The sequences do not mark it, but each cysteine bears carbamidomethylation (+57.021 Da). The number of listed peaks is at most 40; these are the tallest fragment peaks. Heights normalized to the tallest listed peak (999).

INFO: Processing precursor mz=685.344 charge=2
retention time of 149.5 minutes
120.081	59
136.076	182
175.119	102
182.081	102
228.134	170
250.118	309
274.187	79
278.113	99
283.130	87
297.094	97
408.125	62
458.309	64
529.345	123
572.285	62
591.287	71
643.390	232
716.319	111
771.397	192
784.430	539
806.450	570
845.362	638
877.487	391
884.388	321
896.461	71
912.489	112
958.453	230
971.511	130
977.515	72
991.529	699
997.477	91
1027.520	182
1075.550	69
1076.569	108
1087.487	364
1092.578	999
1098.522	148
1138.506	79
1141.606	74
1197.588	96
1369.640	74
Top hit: ATVTLPHAGEVSGM - 0.90
Mods: none; Chemical formula: C58H96N16O20S; Calculated mass: 1368.6708 Da; Share of listed intensity explained: 9%; Cleavages seen: 5 of 13; Residues the ladder does not order: A1-T2, P6-V11, S12-M14
Labelled peaks:
884.388: y9
997.477: y10
1076.569: b11
1098.522: y11
1197.588: y12

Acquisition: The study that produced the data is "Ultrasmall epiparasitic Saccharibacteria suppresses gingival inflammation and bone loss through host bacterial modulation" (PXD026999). The sample was obtained from Schaalia odontolytica. Recorded for this sample: material: cell wall; medium: brain heart infusion (BHI) broth; time: 24 h growth; extract: mutanolysin-released cell wall proteins. Enzymatic digestion was performed using trypsin. Measurements were performed with Orbitrap Fusion as the instrument.